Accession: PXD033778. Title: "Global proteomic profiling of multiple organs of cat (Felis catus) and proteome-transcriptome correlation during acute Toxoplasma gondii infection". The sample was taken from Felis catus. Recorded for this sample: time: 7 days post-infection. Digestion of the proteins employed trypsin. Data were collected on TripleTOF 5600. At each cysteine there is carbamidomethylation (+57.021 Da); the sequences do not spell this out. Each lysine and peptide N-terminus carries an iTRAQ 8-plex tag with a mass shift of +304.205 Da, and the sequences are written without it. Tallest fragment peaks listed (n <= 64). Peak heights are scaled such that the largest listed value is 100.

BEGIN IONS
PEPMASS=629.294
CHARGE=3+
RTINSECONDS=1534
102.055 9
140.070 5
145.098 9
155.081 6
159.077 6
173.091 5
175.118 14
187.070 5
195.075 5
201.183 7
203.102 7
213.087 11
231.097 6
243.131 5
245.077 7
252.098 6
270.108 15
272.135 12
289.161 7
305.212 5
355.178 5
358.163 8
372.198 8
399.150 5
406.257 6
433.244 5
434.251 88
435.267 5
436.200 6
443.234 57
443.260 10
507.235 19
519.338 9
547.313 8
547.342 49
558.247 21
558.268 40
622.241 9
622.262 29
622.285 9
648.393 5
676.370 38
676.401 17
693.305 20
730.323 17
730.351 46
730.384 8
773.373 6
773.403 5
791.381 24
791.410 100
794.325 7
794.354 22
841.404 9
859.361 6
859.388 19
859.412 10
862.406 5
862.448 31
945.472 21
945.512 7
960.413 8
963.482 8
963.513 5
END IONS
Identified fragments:
y1 +R: 175.118
y2 +N: 289.161
y3 +M(+15.99): 436.200
y4 +A: 507.235
y5 +D: 622.262
y6 +A: 693.305
y7 +T: 794.354
b1 +E: 434.251
b2 +L: 547.342
b3 +E: 676.370
b4 +D: 791.410
b5 +A: 862.448
b6 +T: 963.482
y2-NH3: 272.135
y3-CH4SO: 372.198
y4-CH4SO: 443.234
y7-CH4SO: 730.351
y8-CH4SO: 859.388
b4-H2O: 773.403
b6-H2O: 945.472
a1: 406.257
a2: 519.338
a3: 648.393
internal AT-CO: 145.098
internal AT-H2O: 155.081
internal AT: 173.091
internal TE-CO: 203.102
internal TE-H2O: 213.087
internal TE: 231.097
internal ED: 245.077
internal LED: 358.163
imm(E): 102.055
intact tag: 305.212
Call: ELEDATETADAM(+15.99)NR, confident
PTMs: oxidation on M12 | Elemental formula: C68[13C]7H124N21[15N]O32S | Theoretical neutral mass: 1884.8678 Da | Bond coverage: 13 of 13 | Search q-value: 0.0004 | Protein match: Myosin-9 (MYH9, A0ABI7YXZ1) | Protein positions: 1920-1933 | Organism: Felis catus